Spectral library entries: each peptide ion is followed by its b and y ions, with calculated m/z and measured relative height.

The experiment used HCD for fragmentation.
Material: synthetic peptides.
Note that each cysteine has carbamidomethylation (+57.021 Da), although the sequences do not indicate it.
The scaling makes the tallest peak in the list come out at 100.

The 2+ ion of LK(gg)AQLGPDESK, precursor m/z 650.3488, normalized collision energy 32
147.1128 5 [y1]
234.1448 15 [y2]
356.2292 13 [b2]
363.1874 7 [y3]
427.2664 9 [b3]
478.2144 2 [y4]
555.3250 8 [b4]
575.2672 20 [y5]
593.8068 18 [y10(2+)]
632.2886 61 [y6]
668.4090 7 [b5]
725.4304 4 [b6]
745.3727 36 [y7]
873.4312 13 [y8]
937.5101 1 [b8]
944.4683 100 [y9]
1066.5527 2 [b9]
1186.6062 5 [y10]

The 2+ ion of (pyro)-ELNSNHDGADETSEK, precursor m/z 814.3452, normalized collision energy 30
147.1128 67 [y1]
225.1234 12 [b2]
276.1554 42 [y2]
339.1663 54 [b3]
363.1874 71 [y3]
426.1983 19 [b4]
464.2351 62 [y4]
518.2100 2 [b10(2+)]
540.2413 4 [b5]
544.7281 46 [y10(2+)]
582.7313 6 [b11(2+)]
593.2777 64 [y5]
601.7496 32 [y11(2+)]
645.2656 39 [y12(2+)]
676.7711 4 [b13(2+)]
677.3002 55 [b6]
702.2871 31 [y13(2+)]
708.3046 27 [y6]
779.3417 15 [y7]
792.3271 87 [b7]
836.3632 99 [y8]
849.3486 18 [b8]
920.3857 32 [b9]
951.3901 100 [y9]
1035.4126 75 [b10]
1088.4491 60 [y10]
1164.4552 47 [b11]
1202.4919 14 [y11]
1265.5029 19 [b12]
1289.5240 4 [y12]
1352.5349 10 [b13]
1481.5775 25 [b14]

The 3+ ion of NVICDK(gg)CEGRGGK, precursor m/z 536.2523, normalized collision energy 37
147.1128 12 [y1]
204.1343 6 [y2]
214.1186 37 [b2]
261.1557 13 [y3]
327.2027 6 [b3]
382.1794 4 [y7(2+)]
417.2568 4 [y4]
474.2783 36 [y5]
503.2484 35 [y8(2+)]
560.7618 20 [y9(2+)]
603.3209 26 [y6]
640.7772 100 [y10(2+)]
697.3192 60 [y11(2+)]
702.3113 11 [b11(2+)]
746.8534 5 [y12(2+)]
763.3516 58 [y7]
844.3982 3 [b6]
1005.4894 24 [y8]
1120.5164 36 [y9]
1280.5470 13 [y10]

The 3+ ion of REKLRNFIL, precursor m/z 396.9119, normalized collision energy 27
132.1019 24 [y1]
245.1860 1 [y2]
342.2192 2 [b5(2+)]
399.2407 19 [b6(2+)]
472.7749 100 [b7(2+)]
529.3169 51 [b8(2+)]

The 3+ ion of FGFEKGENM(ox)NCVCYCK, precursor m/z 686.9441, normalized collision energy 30
147.1128 28 [y1]
205.0972 45 [b2]
307.1435 60 [y2]
315.6223 3 [y4(2+)]
352.1656 9 [b3]
445.1719 6 [y6(2+)]
455.2087 8 [b8(2+)]
470.2068 37 [y3]
481.2082 15 [b4]
528.7264 13 [b9(2+)]
575.7111 2 [y8(2+)]
585.7479 12 [b10(2+)]
609.3031 2 [b5]
630.2374 100 [y4]
632.7325 2 [y9(2+)]
665.7632 13 [b11(2+)]
729.3058 65 [y5]
789.8120 23 [y12(2+)]
795.3672 12 [b7]
854.3333 21 [y13(2+)]
889.3365 45 [y6]
909.4101 25 [b8]
927.8676 37 [y14(2+)]
956.3782 68 [y15(2+)]
1003.3794 34 [y7]
1056.4456 8 [b9]
1170.4884 3 [b10]
1264.4578 3 [y9]
1450.5219 6 [y11]

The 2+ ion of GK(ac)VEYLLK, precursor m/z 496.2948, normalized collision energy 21
147.1128 13 [y1]
228.1343 75 [b2]
260.1969 12 [y2]
327.2027 24 [b3]
373.2809 5 [y3]
456.2453 4 [b4]
467.7840 7 [y7(2+)]
536.3442 9 [y4]
619.3086 3 [b5]
665.3868 45 [y5]
732.3926 8 [b6]
764.4553 100 [y6]
845.4767 8 [b7]